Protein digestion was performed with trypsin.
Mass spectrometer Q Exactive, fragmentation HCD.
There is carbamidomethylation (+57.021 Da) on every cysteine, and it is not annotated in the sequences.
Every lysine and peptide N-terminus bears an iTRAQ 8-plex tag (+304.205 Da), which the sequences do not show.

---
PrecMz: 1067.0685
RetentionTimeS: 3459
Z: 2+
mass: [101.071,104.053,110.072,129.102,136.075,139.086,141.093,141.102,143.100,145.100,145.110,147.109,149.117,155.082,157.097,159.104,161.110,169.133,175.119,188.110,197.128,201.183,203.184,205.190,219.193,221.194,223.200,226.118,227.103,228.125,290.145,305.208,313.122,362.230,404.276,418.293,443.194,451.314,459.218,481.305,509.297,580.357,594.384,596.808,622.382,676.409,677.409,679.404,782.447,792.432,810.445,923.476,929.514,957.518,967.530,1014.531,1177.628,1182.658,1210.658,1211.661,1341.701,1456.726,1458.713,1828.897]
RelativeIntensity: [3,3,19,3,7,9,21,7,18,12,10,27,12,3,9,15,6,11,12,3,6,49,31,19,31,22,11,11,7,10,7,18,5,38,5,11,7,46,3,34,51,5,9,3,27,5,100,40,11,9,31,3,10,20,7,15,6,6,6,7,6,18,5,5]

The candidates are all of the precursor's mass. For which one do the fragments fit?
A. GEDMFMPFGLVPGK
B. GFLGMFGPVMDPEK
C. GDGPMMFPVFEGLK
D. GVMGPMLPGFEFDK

B.

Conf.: very high, 99%
Assigned peaks: y(3) = 677.41 | b(2) = 509.30 | y(1) = 451.31 | b(4) = 679.40 | b(1) = 362.23 | a(2) = 481.31 | b(5) = 810.45 | b(3) = 622.38 | b(6) = 957.52 | cleaved tag = 305.21 | b(11) = 1456.73 | b(7) = 1014.53 | a(5) = 782.45 | internal-PV-CO = 169.13 | a(6) = 929.51 | y(4) = 792.43 | a(3) = 594.38 | internal-PVMD = 443.19 | b(9)+i = 1211.66 | internal-PE = 227.10 | internal-PV = 197.13 | b(10) = 1341.70 | a(9) = 1182.66 | b(9) = 1210.66 | y(2) = 580.36 | y(5) = 923.48 | internal-GP = 155.08 | immonium M = 104.05